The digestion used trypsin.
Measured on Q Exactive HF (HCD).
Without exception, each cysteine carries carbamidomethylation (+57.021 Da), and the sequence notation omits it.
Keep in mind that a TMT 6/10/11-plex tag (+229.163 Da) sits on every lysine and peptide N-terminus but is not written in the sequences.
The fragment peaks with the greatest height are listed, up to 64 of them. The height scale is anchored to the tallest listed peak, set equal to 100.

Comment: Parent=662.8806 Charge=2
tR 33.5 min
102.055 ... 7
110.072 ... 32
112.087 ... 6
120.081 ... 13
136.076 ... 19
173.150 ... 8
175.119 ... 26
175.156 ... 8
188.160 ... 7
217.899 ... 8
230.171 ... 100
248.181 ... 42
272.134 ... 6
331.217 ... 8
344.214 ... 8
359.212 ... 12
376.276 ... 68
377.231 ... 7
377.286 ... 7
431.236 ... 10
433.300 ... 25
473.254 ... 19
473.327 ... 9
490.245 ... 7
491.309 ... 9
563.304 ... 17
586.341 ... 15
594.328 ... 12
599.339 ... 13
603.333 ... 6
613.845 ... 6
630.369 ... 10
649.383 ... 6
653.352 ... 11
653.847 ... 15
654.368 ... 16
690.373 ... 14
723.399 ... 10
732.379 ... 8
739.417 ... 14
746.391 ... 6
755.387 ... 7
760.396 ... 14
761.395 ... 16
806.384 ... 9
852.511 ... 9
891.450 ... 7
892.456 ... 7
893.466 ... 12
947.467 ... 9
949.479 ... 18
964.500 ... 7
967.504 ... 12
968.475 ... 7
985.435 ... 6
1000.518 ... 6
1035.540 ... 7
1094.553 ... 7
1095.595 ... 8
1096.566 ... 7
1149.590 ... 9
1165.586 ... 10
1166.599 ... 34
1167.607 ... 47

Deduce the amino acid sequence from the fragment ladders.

Since the precursor at m/z 662.8806 has charge 2+, its neutral mass is 1323.747 Da.

With water plus a proton (19.018) as the starting point, the y ladder from the C-terminus reads:
y1 376.276: +357.258 = K(+229.16)
y2 491.309: +115.033 = D
y4 739.417: +248.108 = perhaps F + T (order unknown)
y5 852.511: +113.094 = L/I
Between the last y ion and the whole peptide (MH+): 472.24 = perhaps D + Q, or E + N, after taking off the terminal +229.16 (order unknown)

Stepping through the b ions from the N-terminus, beginning from a proton (1.007):
b1 344.214: +343.207 = N with the terminal +229.16
b2 473.254: +129.040 = E
b3 586.341: +113.087 = L/I
b? 949.479: +363.138 = an unresolved gap
From the end of the b ladder to the whole peptide (MH+, less water): 357.26 = K(+229.16)

These steps get as far as NEL{248.108}DK, leaving the gaps open. Each L may be isoleucine.

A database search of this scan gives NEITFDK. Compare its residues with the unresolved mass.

TF weighs 248.116, for the gap of 248.108.
Peptide mass: 1323.744 Da (calculated).

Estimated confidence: 95%
Peak labels: 376.276 -> y1; 491.309 -> y2; 739.417 -> y4; 852.511 -> y5; 344.214 -> b1; 473.254 -> b2; 586.341 -> b3; 949.479 -> b6; 964.500 -> y6-NH3; 654.368 -> parent-NH3++; 102.055 -> Imm-E; 120.081 -> Imm-F; 230.171 -> tag ion